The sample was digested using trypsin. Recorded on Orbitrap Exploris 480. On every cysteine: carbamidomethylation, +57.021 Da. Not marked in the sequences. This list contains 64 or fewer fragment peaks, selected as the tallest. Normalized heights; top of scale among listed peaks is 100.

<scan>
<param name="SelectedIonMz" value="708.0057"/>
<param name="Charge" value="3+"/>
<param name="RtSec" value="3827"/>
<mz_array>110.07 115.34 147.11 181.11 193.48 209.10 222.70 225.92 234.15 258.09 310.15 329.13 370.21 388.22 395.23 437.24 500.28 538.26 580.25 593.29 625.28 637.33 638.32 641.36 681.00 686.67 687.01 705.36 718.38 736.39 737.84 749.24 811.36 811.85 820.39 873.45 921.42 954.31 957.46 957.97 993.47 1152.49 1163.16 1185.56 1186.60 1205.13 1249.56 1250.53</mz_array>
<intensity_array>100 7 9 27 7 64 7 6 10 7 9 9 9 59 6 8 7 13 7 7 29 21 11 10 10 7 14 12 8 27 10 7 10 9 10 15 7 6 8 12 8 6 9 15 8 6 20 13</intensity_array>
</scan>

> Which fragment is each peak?
y1 +K = 147.11; y2 +S = 234.15; y4 +PG = 388.22; y7 +GM[Oxidation]L = 705.36; y8 +N[Deamidated] = 820.39; y9 +T = 921.42; y11 +CA = 1152.49; y12 +P = 1249.56; y12++ = 625.28; y18++ = 957.46; b2 +HA = 209.10; b3 +T = 310.15; b5 +EV = 538.26; b6 +V = 637.33; b7 +V = 736.39; b8 +H = 873.45; b8++ = 437.24; b14++ = 737.84; b15++ +M[Oxidation] = 811.36; y4-H2O = 370.21; y7-CH4SO = 641.36; y12-CH4SO = 1185.56; b7-H2O = 718.38; a2 = 181.11; precursor-CH4SO+++ = 686.67; internal PC = 258.09; internal PCA = 329.13; imm. H = 110.07; precursor-CH4SO+++ isotope = 687.01; y18++ isotope = 957.97

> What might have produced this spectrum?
{"HATEVVVHPCATN[Deamidated]GM[Oxidation]LPGSK": "very high, 99%"}

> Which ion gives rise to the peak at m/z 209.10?
m/z 209.10 corresponds to b2, i.e. the first 2 residues (HA), charge 1+.

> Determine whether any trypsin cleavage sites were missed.
The peptide contains none.

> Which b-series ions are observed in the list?
b2, b3, b5, b6, b7, b8, b14 and b15.